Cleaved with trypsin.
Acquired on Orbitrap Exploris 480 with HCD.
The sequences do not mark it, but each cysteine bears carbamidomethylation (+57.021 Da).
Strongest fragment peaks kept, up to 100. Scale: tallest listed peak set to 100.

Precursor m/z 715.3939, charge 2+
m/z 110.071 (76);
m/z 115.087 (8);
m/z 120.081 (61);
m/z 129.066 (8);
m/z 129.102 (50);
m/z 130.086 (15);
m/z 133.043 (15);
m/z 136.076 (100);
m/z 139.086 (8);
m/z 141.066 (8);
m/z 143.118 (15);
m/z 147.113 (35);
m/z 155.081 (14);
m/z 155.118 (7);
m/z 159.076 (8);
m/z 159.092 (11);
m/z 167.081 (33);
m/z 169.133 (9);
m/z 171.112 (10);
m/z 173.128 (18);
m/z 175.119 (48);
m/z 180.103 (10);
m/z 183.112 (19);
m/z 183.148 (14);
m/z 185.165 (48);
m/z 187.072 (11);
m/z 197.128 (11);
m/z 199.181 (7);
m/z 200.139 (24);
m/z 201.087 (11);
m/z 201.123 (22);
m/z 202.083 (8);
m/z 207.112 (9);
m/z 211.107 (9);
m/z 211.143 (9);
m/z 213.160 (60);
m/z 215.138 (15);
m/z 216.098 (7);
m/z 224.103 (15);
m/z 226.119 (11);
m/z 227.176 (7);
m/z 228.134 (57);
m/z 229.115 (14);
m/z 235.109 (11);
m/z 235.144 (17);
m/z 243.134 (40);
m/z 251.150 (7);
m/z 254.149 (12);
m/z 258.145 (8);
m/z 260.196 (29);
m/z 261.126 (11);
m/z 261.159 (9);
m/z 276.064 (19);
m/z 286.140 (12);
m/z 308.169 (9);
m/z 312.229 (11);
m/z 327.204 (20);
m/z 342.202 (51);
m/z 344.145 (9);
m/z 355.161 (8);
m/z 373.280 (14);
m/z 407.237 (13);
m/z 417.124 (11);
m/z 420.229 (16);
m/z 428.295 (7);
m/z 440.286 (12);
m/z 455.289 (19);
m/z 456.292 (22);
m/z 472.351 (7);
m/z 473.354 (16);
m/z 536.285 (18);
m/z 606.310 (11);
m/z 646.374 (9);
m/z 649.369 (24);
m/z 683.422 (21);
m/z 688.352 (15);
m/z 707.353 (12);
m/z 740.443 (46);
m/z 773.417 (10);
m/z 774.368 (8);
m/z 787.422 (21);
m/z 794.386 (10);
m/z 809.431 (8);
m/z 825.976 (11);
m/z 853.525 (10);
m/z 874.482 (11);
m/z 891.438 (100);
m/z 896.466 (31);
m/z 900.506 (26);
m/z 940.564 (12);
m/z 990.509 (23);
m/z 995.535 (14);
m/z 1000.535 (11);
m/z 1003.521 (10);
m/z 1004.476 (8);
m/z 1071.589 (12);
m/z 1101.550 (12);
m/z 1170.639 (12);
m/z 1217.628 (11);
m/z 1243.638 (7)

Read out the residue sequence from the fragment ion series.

The 2+ precursor ion, m/z 715.3939, has neutral mass 1428.773 Da.

y series | from C-terminus | start H2O + H+ (19.018):
y1 147.113: +128.095 = K
y2 260.196: +113.083 = L/I
y3 420.229: +160.033 = C(+57.02)
y4 606.310: +186.081 = W
y5 707.353: +101.043 = T
y6 794.386: +87.033 = S
y7 891.438: +97.052 = P
y8 990.509: +99.071 = V
y10 1217.628: +227.119 = a gap (could be A + R, or L/I + N, or Q + V, in either order)
End of the y ladder to MH+: 212.15 = a gap (could be L/I + V, in either order)

b ladder (N-terminus first), start = proton (1.007):
b2 213.160: +212.153 = a gap (could be L/I + V, in either order)
b3 312.229: +99.069 = V
b4 440.286: +128.057 = Q

These steps get as far as [212.153 Da]VQVPSTWCLK, leaving the gaps open. Read L as L or I.

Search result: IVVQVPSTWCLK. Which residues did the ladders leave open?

212.153 = IV (calculated 212.152)
Total: 1428.780 Da calculated, 1428.773 Da from the precursor.

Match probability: 99%
Assigned peaks: {"y1": 147.113, "y2": 260.196, "y3": 420.229, "y4": 606.310, "y5": 707.353, "y6": 794.386, "y7": 891.438, "y8": 990.509, "y10": 1217.628, "b2": 213.160, "b3": 312.229, "b4": 440.286, "y1-H2O": 129.102, "y1-NH3": 130.086, "y9-NH3": 1101.550, "a2": 185.165, "int. PST": 286.140, "int. VVQ": 327.204, "imm C(cam)": 133.043, "imm W": 159.092}